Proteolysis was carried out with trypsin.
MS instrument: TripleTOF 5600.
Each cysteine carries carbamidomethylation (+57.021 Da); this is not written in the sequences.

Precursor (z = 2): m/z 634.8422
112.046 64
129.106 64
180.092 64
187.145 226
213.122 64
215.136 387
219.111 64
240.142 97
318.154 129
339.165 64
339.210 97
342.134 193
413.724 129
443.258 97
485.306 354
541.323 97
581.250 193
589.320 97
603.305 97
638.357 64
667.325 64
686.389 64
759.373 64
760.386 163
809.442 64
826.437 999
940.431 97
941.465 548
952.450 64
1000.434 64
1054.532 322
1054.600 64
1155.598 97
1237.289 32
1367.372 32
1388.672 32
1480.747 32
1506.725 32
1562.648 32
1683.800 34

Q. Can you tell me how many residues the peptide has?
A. A total of 12 residues.

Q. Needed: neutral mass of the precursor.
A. 1267.670 Da. Working: subtract the proton mass 1.00728 from the m/z, then multiply by 2.

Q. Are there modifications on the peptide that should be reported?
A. None to report.

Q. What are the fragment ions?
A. 485.306 = y5, 826.437 = y8 +PED, 413.724 = y8++, 941.465 = y9 +D, 1054.532 = y10 +L, 1155.598 = y11 +T, 215.136 = b2 +IT, 443.258 = b4 +LD, 952.450 = b9, 187.145 = a2, 342.134 = int DPE

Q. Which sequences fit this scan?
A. {"ITLDPEDPAAVK": "almost certain"}

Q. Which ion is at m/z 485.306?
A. For m/z 485.306, the assignment is y5: the last 5 residues (PAAVK), charge 1+.

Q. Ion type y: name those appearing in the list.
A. y5, y8, y9, y10 and y11.